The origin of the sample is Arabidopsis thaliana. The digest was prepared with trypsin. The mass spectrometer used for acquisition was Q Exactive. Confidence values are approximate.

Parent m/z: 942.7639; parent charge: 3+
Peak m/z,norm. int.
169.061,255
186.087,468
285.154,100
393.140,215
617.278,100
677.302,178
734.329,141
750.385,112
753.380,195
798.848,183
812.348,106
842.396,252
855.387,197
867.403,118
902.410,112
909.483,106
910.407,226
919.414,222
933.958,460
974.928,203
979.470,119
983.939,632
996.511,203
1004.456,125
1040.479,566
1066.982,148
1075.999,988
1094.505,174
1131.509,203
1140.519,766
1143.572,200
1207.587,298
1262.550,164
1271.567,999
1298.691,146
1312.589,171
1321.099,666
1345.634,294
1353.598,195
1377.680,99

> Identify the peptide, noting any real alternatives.
GQVDFEALEQLENPDHHATSMQAMK (99%)

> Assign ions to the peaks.
y8	867.403
y9	1004.456
y12	1353.598
y12^2+	677.302
y13^2+	734.329
y14^2+	798.848
y15^2+	855.387
y16^2+	919.414
y17^2+	983.939
y18^2+	1040.479
y19^2+	1075.999
y20^2+	1140.519
y22^2+	1271.567
y23^2+	1321.099
b2	186.087
b3	285.154
y16-18^2+	910.407
y17-18^2+	974.928
y19-18^2+	1066.982
y20-18^2+	1131.509
y22-18^2+	1262.550
y23-17^2+	1312.589
b2-17	169.061
b8-18	842.396

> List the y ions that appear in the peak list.
y8, y9, y12, y13, y14, y15, y16, y17, y18, y19, y20, y22 and y23.

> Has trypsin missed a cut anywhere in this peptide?
No missed cleavages.

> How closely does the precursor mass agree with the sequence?
Calc. m/z 942.7656, error -1.8 ppm.